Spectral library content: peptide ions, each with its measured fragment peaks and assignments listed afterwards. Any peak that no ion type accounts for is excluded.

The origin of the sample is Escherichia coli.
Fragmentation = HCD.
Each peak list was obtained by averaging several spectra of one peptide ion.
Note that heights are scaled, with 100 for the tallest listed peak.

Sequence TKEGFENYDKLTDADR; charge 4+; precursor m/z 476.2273
```
Mz: 102.0556, y: 42, ann: immonium E
Mz: 120.0813, y: 100, ann: immonium F
Mz: 136.0760, y: 56, ann: immonium Y
Mz: 175.1195, y: 49, ann: y_1
Mz: 230.1509, y: 14, ann: b_2
Mz: 361.1832, y: 32, ann: y_3
Mz: 467.2416, y: 56, ann: y_8^2+
Mz: 548.7672, y: 23, ann: y_9^2+
Mz: 563.2863, y: 21, ann: b_5
Mz: 577.2589, y: 61, ann: y_5
Mz: 597.2765, y: 25, ann: y_10-17^2+
Mz: 605.7898, y: 22, ann: y_10^2+
Mz: 606.2878, y: 32, ann: y_10^2+ isotope
Mz: 661.8018, y: 29, ann: y_11-17^2+
Mz: 690.3435, y: 46, ann: y_6
```
Probability: 99%

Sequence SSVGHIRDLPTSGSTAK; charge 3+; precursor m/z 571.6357
```
Mz: 129.1031, y: 66, ann: y_1-18
Mz: 130.0871, y: 28, ann: y_1-17
Mz: 147.0772, y: 26, ann: a_2
Mz: 147.1135, y: 38, ann: y_1
Mz: 175.0723, y: 28, ann: b_2
Mz: 218.1511, y: 13, ann: y_2
Mz: 256.1305, y: 17, ann: b_3-18
Mz: 374.6973, y: 21, ann: y_8^2+
Mz: 426.7222, y: 37, ann: b_8^2+
Mz: 468.2230, y: 6, ann: b_5
Mz: 480.5936, y: 10, ann: y_14^3+
Mz: 480.9295, y: 10, ann: y_14^3+ isotope
Mz: 483.2638, y: 19, ann: b_9^2+
Mz: 513.6171, y: 15, ann: y_15^3+
Mz: 542.6281, y: 10, ann: y_16^3+
Mz: 550.2862, y: 18, ann: y_6
Mz: 565.6359, y: 17, ann: precursor-18^3+
Mz: 623.3459, y: 19, ann: y_12^2+
Mz: 651.3345, y: 19, ann: y_7
Mz: 691.8763, y: 22, ann: y_13^2+
Mz: 711.3793, y: 11, ann: y_14-18^2+
Mz: 720.3873, y: 100, ann: y_14^2+
Mz: 730.3742, y: 14, ann: y_8-18
Mz: 748.3875, y: 46, ann: y_8
Mz: 769.9207, y: 44, ann: y_15^2+
Mz: 813.4385, y: 9, ann: y_16^2+
Mz: 852.4355, y: 10, ann: b_8
Mz: 965.5198, y: 16, ann: b_9
```
Probability: 99%